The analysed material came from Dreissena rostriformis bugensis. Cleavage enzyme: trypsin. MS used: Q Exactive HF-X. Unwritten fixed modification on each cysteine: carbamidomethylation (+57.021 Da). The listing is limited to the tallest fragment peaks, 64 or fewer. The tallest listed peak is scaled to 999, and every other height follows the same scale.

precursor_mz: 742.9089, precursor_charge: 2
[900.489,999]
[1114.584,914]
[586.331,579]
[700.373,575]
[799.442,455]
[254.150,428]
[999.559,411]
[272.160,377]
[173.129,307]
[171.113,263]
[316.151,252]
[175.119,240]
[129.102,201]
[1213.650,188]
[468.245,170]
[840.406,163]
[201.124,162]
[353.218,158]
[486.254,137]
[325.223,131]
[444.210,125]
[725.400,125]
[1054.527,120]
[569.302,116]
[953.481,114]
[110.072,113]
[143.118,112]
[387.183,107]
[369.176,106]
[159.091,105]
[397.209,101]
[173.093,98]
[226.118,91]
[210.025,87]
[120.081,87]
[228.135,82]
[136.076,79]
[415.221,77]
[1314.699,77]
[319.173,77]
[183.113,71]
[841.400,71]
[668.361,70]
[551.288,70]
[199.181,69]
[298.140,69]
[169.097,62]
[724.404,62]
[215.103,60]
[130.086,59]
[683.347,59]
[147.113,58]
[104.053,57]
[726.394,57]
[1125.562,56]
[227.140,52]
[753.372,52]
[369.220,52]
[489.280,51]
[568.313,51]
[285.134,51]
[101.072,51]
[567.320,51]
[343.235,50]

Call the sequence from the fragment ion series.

Charge 2+ and m/z 742.9089 put the neutral mass of the precursor at 1483.803 Da.

y ladder, starting at 19.018 for water plus a proton, read from the C-terminus:
y1 175.119: +156.101 = R
y3 319.173: +144.054 = possibly G + S
y5 489.280: +170.107 = possibly A + V, or G + L/I
y6 586.331: +97.051 = P
y7 700.373: +114.042 = N
y8 799.442: +99.069 = V
y9 900.489: +101.047 = T
y10 999.559: +99.070 = V
y11 1114.584: +115.025 = D
y12 1213.650: +99.066 = V
y13 1314.699: +101.049 = T
Spacing between the final y ion and MH+: 170.11 = possibly A + V, or G + L/I

b-ion ladder, read starting at the N-terminus, from a single proton (1.007):
b2 171.113: +170.106 = possibly A + V, or G + L/I
b3 272.160: +101.047 = T
b5 486.254: +214.094 = possibly D + V

Reading, N- to C-terminus: <gap 170.106>TVDVTVNP<gap 170.107><gap 144.054>R (unresolved stretches are given as masses).

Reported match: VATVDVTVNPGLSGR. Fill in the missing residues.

170.106 Da is VA, whose residues add up to 170.106.
170.107 Da is GL, whose residues add up to 170.106.
144.054 Da is SG, whose residues add up to 144.053.
Whole peptide: calculated 1483.799 Da, measured 1483.803.

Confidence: 0.99
Explained peaks:
| m/z | ion |
|---|---|
| 175.119 | y1 |
| 319.173 | y3 |
| 489.280 | y5 |
| 586.331 | y6 |
| 700.373 | y7 |
| 799.442 | y8 |
| 900.489 | y9 |
| 999.559 | y10 |
| 1114.584 | y11 |
| 1213.650 | y12 |
| 1314.699 | y13 |
| 171.113 | b2 |
| 272.160 | b3 |
| 486.254 | b5 |
| 569.302 | y6-NH3 |
| 683.347 | y7-NH3 |
| 254.150 | b3-H2O |
| 353.218 | b4-H2O |
| 468.245 | b5-H2O |
| 668.361 | b7-H2O |
| 143.118 | a2 |
| 173.093 | internal-AT |
| 173.129 | internal-TV-CO |
| 183.113 | internal-TV-H2O |
| 201.124 | internal-TV |
| 215.103 | internal-VD |
| 298.140 | internal-TVD-H2O |
| 316.151 | internal-TVD |
| 415.221 | internal-TVDV |